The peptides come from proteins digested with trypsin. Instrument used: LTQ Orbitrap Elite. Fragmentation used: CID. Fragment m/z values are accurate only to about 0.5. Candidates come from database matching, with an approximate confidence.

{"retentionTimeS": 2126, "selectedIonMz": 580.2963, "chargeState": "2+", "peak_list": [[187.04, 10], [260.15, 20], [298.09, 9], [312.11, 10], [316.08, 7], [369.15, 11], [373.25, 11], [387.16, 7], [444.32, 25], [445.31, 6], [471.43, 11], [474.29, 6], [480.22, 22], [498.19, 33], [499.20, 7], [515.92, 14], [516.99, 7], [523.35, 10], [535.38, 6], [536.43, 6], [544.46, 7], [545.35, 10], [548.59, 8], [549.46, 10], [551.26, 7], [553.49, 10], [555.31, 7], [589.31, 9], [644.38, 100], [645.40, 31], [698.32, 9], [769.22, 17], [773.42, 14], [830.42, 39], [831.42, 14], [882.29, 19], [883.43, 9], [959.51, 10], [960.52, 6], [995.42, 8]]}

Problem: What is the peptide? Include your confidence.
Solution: EAEGEAEAILK, very strong

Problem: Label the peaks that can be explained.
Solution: 260.15 = y_2+, 312.11 = b_3-H2O+, 369.15 = b_4-H2O+, 373.25 = y_3+, 387.16 = b_4+, 444.32 = y_4+, 445.31 = y_4+ iso1, 471.43 = y_9-H2O++, 480.22 = y_9++, 498.19 = b_5-H2O+, 499.20 = b_5-H2O+ iso1, 515.92 = y_10++, 555.31 = y_5-H2O+, 644.38 = y_6+, 645.40 = y_6+ iso1, 698.32 = b_7-H2O+, 769.22 = b_8-H2O+, 773.42 = y_7+, 830.42 = y_8+, 831.42 = y_8+ iso1, 882.29 = b_9-H2O+, 883.43 = b_9-H2O+ iso1, 959.51 = y_9+, 960.52 = y_9+ iso1, 995.42 = b_10-H2O+